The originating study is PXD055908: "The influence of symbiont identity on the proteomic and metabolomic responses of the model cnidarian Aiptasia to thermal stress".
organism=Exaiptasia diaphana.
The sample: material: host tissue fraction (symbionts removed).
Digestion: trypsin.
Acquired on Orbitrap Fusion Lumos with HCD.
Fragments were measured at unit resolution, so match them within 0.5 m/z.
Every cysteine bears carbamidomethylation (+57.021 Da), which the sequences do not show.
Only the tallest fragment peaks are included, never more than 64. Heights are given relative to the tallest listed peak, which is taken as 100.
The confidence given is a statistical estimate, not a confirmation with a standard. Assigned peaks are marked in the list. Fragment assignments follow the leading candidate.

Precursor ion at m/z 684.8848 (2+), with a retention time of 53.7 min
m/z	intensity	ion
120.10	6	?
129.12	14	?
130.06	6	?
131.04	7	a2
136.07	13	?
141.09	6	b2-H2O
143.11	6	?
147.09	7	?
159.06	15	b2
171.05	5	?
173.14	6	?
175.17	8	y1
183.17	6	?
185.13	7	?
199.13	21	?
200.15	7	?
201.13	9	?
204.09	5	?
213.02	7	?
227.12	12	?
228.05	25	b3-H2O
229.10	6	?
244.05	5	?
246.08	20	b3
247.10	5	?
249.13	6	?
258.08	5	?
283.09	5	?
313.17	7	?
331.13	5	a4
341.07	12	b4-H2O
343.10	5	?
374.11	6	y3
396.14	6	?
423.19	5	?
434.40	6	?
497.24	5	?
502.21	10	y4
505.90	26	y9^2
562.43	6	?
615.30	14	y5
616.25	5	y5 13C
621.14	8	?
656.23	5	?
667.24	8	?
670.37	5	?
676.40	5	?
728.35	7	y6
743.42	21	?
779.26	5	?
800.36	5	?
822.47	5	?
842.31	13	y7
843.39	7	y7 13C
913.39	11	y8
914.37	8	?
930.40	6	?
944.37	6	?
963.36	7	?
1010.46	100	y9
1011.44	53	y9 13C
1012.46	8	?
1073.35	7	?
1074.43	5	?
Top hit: SASLPANLIQAQR
Certainty: 99%
Bonds covered: 10 of 12; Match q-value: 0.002; Residues whose order the peaks leave open: S1-A2, A11-Q12